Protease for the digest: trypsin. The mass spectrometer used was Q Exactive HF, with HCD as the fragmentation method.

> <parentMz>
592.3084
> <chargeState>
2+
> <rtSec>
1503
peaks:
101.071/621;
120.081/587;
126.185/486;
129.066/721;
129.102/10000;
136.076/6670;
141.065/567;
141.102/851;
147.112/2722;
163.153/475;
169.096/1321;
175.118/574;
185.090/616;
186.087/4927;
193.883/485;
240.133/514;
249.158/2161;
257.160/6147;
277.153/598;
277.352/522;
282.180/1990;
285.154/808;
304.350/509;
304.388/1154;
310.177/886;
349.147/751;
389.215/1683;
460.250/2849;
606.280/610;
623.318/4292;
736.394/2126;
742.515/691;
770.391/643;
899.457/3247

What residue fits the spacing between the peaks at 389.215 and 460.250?
Between the peaks lies a gap of 71.035, matching alanine (A), for which the residue mass is 71.037.

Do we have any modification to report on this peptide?
No, none.

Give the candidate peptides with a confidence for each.
- AGGVYLYANQK, probability 99%

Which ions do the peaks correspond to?
101.07 -> a2, 129.07 -> b2, 129.10 -> y1-H2O, 136.08 -> imm(Y), 147.11 -> y1, 186.09 -> b3, 249.16 -> internal YL-CO, 257.16 -> y2-H2O, 277.15 -> internal YL, 285.15 -> b4, 349.15 -> internal YAN, 389.22 -> y3, 460.25 -> y4, 606.28 -> y5-NH3, 623.32 -> y5, 736.39 -> y6, 899.46 -> y7

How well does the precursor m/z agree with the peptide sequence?
Using the theoretical m/z of 592.3089, one obtains an error of -0.9 ppm.

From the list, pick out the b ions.
b2, b3 and b4.